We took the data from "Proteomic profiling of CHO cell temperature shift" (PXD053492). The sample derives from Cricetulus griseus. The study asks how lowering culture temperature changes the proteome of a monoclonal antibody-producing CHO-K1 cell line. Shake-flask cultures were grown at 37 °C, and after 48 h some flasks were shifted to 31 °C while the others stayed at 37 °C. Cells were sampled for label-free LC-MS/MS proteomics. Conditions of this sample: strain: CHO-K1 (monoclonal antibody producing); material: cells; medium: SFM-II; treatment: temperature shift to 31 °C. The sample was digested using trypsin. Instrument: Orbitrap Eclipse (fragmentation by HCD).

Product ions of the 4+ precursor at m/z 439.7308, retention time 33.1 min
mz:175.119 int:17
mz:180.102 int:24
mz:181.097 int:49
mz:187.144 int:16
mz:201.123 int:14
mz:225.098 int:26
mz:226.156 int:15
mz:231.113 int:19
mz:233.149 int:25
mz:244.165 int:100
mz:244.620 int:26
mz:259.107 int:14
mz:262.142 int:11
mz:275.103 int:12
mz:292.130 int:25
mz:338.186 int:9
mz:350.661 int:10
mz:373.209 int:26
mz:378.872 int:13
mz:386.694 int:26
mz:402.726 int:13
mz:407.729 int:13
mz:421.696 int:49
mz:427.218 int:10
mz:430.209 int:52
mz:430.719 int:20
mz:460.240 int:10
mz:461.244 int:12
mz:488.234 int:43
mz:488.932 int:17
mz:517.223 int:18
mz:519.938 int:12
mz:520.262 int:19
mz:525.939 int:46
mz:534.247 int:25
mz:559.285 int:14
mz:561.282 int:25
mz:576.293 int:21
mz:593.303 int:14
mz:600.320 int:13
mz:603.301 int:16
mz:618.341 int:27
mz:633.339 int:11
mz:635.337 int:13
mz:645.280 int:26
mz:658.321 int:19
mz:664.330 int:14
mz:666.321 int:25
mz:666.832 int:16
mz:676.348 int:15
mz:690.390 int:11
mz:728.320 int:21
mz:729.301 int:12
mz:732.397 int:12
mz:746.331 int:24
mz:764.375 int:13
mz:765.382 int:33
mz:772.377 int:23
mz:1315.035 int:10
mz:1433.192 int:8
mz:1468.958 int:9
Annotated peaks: 244.17 y2, 373.21 y3, 460.24 y4, 561.28 y5, 772.38 y7, 386.69 y7++, 576.29 y10++, 676.35 y12++, 488.93 y13+++, 292.13 b2, 226.16 y2-H2O, 275.10 b2-NH3
Match: YQLSIHKNPNTSEPK (very strong)
Formula: C77H122N22O25
Precursor mass error: -0.6 ppm
Explained intensity: 25%
Backbone bonds with an ion: 8 of 14
Precursor neutral mass: 1754.894 Da
Order taken from the database: Y1-Q2, S4-I5, H6-N8, P9-N10, P14-K15